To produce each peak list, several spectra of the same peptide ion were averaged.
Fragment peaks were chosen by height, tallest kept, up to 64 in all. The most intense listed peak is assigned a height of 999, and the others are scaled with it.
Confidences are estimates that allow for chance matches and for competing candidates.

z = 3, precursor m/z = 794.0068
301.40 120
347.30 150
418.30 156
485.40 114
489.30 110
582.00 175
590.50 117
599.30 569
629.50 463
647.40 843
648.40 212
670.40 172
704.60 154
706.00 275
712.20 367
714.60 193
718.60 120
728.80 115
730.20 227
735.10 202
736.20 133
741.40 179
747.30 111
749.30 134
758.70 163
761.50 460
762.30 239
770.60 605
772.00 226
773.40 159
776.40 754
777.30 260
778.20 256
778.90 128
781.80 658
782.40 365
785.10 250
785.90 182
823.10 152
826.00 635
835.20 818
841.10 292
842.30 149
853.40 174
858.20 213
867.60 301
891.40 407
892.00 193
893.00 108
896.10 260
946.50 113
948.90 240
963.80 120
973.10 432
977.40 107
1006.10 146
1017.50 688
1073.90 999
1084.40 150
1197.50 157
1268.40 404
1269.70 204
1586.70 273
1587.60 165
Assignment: Q(-17.03)EENDLEEDDRDDFGTAAISK (99%)
PTMs: cyclisation to pyroglutamate on Q1
Chemical formula: C97H146N26O44
Intensity explained: 46%
Bond coverage: 13 of 20
Protein match: Transcription initiation factor TFIID subunit 11 (taf11, Q9US54)
Location: 55-75
Order taken from the database: Q1-E3, D9-D13, S20-K21
Ions assigned:
347.30: y3
418.30: y4
489.30: y5
582.00: y11-H2O++ or b5-NH3
590.50: y6
599.30: b5
647.40: y7
706.00: y13++
712.20: b6
770.60: y14++
835.20: y15++
867.60: b14++
891.40: y16++
896.10: b15++
946.50: b16++
948.90: y17++
973.10: b17-H2O++
1006.10: y18++
1017.50: b18++
1073.90: b19++
1586.70: b13
1587.60: b13 isotope

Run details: Taxonomy: Schizosaccharomyces pombe. Fragmented using CID. Fragment masses are of low resolution, good to about 0.5 m/z.